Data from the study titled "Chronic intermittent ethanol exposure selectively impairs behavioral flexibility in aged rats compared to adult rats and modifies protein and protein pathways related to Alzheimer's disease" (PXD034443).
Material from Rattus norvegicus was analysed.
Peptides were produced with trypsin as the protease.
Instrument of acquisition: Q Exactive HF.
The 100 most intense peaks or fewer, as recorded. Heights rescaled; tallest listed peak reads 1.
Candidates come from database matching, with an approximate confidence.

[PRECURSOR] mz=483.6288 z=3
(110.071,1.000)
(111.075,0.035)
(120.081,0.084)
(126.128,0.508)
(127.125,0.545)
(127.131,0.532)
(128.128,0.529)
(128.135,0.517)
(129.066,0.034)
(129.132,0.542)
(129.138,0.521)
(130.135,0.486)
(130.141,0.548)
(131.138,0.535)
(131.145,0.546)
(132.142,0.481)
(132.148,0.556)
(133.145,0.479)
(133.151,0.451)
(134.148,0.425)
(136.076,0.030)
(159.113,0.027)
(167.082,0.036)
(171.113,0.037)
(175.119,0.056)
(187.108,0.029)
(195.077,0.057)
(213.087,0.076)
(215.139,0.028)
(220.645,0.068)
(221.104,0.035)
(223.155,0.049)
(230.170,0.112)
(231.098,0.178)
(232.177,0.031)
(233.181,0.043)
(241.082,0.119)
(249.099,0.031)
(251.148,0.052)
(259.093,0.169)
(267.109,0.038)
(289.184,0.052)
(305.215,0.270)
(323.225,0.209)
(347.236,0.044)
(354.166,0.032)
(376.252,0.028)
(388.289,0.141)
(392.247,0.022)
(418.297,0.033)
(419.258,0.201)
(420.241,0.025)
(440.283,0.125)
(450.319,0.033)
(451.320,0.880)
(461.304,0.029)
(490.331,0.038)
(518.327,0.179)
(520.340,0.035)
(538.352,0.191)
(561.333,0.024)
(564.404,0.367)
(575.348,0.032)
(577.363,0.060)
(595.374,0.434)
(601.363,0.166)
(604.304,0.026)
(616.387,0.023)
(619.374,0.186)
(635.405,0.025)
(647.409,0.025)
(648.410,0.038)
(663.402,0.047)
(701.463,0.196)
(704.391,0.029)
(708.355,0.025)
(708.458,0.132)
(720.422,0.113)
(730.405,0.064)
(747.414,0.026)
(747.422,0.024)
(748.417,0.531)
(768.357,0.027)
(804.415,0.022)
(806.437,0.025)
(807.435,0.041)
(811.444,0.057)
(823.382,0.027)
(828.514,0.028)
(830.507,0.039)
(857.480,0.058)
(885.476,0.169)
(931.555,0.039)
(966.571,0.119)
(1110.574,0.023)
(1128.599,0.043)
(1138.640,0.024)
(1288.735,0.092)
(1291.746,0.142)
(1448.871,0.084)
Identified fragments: 451.320 is y1 +K[TMTpro]; 564.404 is y2 +L; 701.463 is y3 +H; 830.507 is y4 +E; 931.555 is y5 +T; 419.258 is b1 +[TMTpro]-N; 518.327 is b2 +V; 619.374 is b3 +T; 748.417 is b4 +E; 885.476 is b5 +H; 601.363 is b3-H2O; 730.405 is b4-H2O; 490.331 is a2; 720.422 is a4; 857.480 is a5; 1448.871 is prec; 213.087 is TE-H2O internal; 231.098 is TE internal; 249.099 is EH-H2O internal; 267.109 is EH internal; 110.071 is imm(H); 305.215 is tag ion; 126.128 is tag reporter; 127.125 is tag reporter; 127.131 is tag reporter; 128.128 is tag reporter; 128.135 is tag reporter; 129.132 is tag reporter; 129.138 is tag reporter; 130.135 is tag reporter; 130.141 is tag reporter; 131.138 is tag reporter; 131.145 is tag reporter; 132.142 is tag reporter; 132.148 is tag reporter; 133.145 is tag reporter; 133.151 is tag reporter; 134.148 is tag reporter; 111.075 is imm(H) isotope
Assignment: [TMTpro]-NVTEHLK[TMTpro] - confident
Modified residues: a TMTpro tag on the N-terminus and a TMTpro tag on K7; Elemental formula: C52[13C]14H111N13[15N]4O18; Monoisotopic mass: 1447.8644 Da; Backbone bonds with an ion: 6 of 6; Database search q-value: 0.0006; Source protein: Zinc finger MYM-type containing 4 (Zmym4, A0A8I5YBQ0); Measured neutral mass: 1447.865 Da